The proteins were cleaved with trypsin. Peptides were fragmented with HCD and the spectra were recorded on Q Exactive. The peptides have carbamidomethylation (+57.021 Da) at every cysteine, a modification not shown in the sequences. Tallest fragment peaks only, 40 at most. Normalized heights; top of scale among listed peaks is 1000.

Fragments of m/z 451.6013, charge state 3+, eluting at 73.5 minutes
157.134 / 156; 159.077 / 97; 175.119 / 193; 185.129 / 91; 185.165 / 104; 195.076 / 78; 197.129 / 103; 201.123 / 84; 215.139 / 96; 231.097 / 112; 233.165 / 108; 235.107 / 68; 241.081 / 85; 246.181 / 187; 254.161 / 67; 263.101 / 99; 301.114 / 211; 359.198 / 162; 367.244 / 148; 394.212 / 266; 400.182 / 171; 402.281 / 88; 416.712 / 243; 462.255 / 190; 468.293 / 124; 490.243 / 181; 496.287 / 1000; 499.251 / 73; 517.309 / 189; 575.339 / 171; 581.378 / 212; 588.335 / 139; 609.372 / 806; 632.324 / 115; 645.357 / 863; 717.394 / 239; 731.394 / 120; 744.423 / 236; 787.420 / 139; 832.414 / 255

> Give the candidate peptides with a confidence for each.
RPIEIVGDQVVK
ID confidence: 0.99

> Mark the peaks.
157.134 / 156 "?"; 159.077 / 97 "?"; 175.119 / 193 "b3-H2O++"; 185.129 / 91 "?"; 185.165 / 104 "?"; 195.076 / 78 "?"; 197.129 / 103 "?"; 201.123 / 84 "?"; 215.139 / 96 "?"; 231.097 / 112 "?"; 233.165 / 108 "?"; 235.107 / 68 "?"; 241.081 / 85 "?"; 246.181 / 187 "y2"; 254.161 / 67 "b2"; 263.101 / 99 "?"; 301.114 / 211 "int GDQ"; 359.198 / 162 "?"; 367.244 / 148 "b3"; 394.212 / 266 "?"; 400.182 / 171 "int VGDQ"; 402.281 / 88 "?"; 416.712 / 243 "?"; 462.255 / 190 "?"; 468.293 / 124 "a4"; 490.243 / 181 "?"; 496.287 / 1000 "b4"; 499.251 / 73 "?"; 517.309 / 189 "?"; 575.339 / 171 "?"; 581.378 / 212 "a5"; 588.335 / 139 "y5"; 609.372 / 806 "b5"; 632.324 / 115 "?"; 645.357 / 863 "y6"; 717.394 / 239 "?"; 731.394 / 120 "?"; 744.423 / 236 "y7"; 787.420 / 139 "?"; 832.414 / 255 "?"

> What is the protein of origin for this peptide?
Thioredoxin reductase (trxB, O66790), residues 211 to 222.

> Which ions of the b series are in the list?
b2, b3, b4 and b5.

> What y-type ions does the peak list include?
y2, y5, y6 and y7.

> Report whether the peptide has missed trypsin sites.
Missed cleavages: none.